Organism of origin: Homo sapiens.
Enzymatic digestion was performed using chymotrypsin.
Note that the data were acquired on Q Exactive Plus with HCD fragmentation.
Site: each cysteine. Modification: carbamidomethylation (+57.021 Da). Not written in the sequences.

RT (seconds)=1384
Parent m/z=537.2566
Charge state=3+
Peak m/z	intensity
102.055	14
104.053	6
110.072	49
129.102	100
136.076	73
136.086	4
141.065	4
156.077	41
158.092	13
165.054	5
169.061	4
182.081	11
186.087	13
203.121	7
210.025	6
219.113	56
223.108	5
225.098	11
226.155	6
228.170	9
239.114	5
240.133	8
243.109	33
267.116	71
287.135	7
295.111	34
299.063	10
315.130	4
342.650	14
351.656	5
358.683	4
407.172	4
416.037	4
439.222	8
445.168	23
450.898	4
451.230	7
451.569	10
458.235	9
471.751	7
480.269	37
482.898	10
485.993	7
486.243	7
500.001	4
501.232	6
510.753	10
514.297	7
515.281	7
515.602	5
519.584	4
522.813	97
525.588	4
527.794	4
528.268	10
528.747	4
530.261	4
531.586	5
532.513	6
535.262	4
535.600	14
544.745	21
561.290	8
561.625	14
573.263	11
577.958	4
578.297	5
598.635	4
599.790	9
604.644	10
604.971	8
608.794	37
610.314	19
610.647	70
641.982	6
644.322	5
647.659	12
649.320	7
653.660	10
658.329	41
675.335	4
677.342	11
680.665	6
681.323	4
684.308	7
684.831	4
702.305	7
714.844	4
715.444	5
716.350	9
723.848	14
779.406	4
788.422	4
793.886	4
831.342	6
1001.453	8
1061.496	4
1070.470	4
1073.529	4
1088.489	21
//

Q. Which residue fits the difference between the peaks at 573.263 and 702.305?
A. Gap of 129.042 observed, consistent with residue mass 129.043 for glutamate (E).

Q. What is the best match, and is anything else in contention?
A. {"YMVKSGLEEKSDSH": "99%"}

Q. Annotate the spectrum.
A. y1 +H = 156.08 | y2 +S = 243.11 | y4 +SD = 445.17 | y5 +K = 573.26 | y5²⁺ = 287.14 | y6 +E = 702.31 | y6²⁺ = 351.66 | y7 +E = 831.34 | y9 +GL = 1001.45 | y9²⁺ = 501.23 | y10 +S = 1088.49 | y10²⁺ = 544.75 | y11²⁺ +K = 608.79 | y12²⁺ +V = 658.33 | y12³⁺ = 439.22 | y13²⁺ +M = 723.85 | y13³⁺ = 482.90 | b2 +YM = 295.11 | b7 = 779.41 | y2-H2O = 225.10 | y6-H2O²⁺ = 342.65 | y7-H2O²⁺ = 407.17 | y10-H2O = 1070.47 | y11-H2O²⁺ = 599.79 | y12-H2O²⁺ = 649.32 | y13-H2O²⁺ = 714.84 | a2 = 267.12 | int VK = 228.17 | imm. E = 102.06 | imm. M = 104.05 | imm. H = 110.07 | imm. Y = 136.08